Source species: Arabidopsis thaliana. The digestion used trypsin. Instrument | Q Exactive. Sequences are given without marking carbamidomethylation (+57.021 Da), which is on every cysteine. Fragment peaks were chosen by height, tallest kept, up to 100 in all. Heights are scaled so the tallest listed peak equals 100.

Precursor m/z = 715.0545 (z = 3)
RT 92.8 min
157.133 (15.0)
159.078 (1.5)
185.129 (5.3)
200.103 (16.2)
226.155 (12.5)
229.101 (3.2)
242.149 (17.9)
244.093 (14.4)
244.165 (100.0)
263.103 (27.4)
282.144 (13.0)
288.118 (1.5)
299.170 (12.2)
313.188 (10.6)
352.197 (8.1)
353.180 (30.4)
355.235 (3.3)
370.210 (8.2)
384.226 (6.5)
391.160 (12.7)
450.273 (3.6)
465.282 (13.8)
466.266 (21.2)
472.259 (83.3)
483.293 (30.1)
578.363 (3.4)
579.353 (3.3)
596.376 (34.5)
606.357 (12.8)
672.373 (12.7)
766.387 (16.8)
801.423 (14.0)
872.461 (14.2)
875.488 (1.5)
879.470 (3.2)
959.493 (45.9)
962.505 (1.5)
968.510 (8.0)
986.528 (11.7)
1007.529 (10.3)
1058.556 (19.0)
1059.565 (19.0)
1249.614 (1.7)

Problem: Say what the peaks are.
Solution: 244.165 (y2+ +PK) | 472.259 (y4+ +PM) | 672.373 (y6+ +SL) | 801.423 (y7+ +E) | 872.461 (y8+ +A) | 959.493 (y9+ +S) | 1058.556 (y10+ +V) | 200.103 (b2+ +QA) | 299.170 (b3+ +V) | 370.210 (b4+ +A) | 483.293 (b5+ +L) | 596.376 (b6+ +I) | 986.528 (b9+ +FDQ) | 226.155 (y2-H2O+) | 282.144 (b3-NH3+) | 352.197 (b4-H2O+) | 353.180 (b4-NH3+) | 465.282 (b5-H2O+) | 466.266 (b5-NH3+) | 578.363 (b6-H2O+) | 579.353 (b6-NH3+) | 968.510 (b9-H2O+) | 157.133 (internal-AL-CO) | 159.078 (internal-SA) | 185.129 (internal-AL) | 229.101 (internal-PM) | 242.149 (internal-AVA) | 244.093 (internal-DQ) | 263.103 (internal-FD) | 288.118 (internal-SAE) | 355.235 (internal-AVAL) | 391.160 (internal-FDQ) | 1059.565 (y10+ 13C)

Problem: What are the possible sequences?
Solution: QAVALIFDQVVSAESLPMPK (confidence 0.99)

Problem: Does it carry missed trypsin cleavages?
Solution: There are none.

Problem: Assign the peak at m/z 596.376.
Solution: That's b6+ at m/z 596.376, in other words the first 6 residues (QAVALI), charge 1+.

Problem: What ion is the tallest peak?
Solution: The peak at m/z 244.165 comes from y2+, that is, the last 2 residues (PK), charge 1+.

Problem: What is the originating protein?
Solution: (thale cress) hypothetical protein (AT9943_LOCUS20275, A0A7G2FAW0), residues 159 to 178 (not unique: other genes encoding it, 4).